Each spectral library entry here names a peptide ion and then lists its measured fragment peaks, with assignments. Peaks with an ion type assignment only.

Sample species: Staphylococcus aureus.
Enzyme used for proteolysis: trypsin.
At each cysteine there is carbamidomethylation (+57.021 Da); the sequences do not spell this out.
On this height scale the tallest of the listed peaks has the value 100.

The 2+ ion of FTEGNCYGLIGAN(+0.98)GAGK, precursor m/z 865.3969
120.081  24.9 <imm. F>
129.102  9.5 <y1-H2O>
130.087  3.9 <y1-NH3>
147.113  5.6 <y1>
204.134  18.8 <y2>
221.128  20.1 <a2>
231.114  27.3 <b2-H2O>
249.123  13.0 <b2>
275.172  12.8 <y3>
283.103  4.8 <int(EGN-H2O)>
301.116  7.8 <int(EGN)>
332.193  34.9 <y4>
360.155  10.5 <b3-H2O>
447.219  55.4 <y5>
518.258  14.6 <y6>
532.200  4.2 <b5-NH3>
549.232  10.3 <b5>
575.279  100.0 <y7>
688.362  47.0 <y8>
692.238  9.1 <b6-NH3>
709.267  6.0 <b6>
801.447  15.2 <y9>
858.468  54.8 <y10>
1021.528  28.2 <y11>
1181.568  14.9 <y12>
1295.608  6.0 <y13>
1352.627  25.2 <y14>
1463.661  5.4 <y15-H2O>
1481.670  7.7 <y15>
How sure: almost certain, 99%